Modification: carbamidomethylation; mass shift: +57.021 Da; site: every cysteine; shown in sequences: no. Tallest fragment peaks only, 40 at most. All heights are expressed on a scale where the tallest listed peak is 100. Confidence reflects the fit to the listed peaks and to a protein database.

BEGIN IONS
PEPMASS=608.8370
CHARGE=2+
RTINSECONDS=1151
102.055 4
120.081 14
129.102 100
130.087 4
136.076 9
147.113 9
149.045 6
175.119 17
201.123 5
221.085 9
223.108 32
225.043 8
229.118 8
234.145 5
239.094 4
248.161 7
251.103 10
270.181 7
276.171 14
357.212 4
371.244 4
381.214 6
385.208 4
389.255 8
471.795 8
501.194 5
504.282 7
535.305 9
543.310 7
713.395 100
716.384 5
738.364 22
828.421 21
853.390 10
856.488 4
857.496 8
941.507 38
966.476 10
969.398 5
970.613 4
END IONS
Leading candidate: FKLDPNVIDR, firm, 99%
Formula: C55H89N15O16; Precursor mass error: -1.4 ppm; Taxon: Saccharomyces cerevisiae; Observed mass: 1215.659 Da; Order not shown by the fragments: P5-D9
Annotation:
| m/z | ion |
|---|---|
| 713.395 | y6 |
| 941.507 | y8 |
| 828.421 | y7 |
| 175.119 | y1 |
| 276.171 | b2 |
| 120.081 | Imm-F |
| 535.305 | y9++ |
| 389.255 | b3 |
| 229.118 | int. LD |
| 504.282 | b4 |
| 201.123 | int. LD-CO |
| 357.212 | int. KLD |
| 371.244 | b3-H2O |

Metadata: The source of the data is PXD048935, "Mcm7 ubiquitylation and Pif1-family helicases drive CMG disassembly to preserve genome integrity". The sample originates from Saccharomyces cerevisiae. Conditions of this sample: strain: W303 background; material: cell extract immunoprecipitate; time: mid S-phase; extract: IgG immunoprecipitation, gel lane cut into 40 slices. Proteolysis: trypsin. The experiment used Orbitrap Exploris 480 as its mass spectrometer.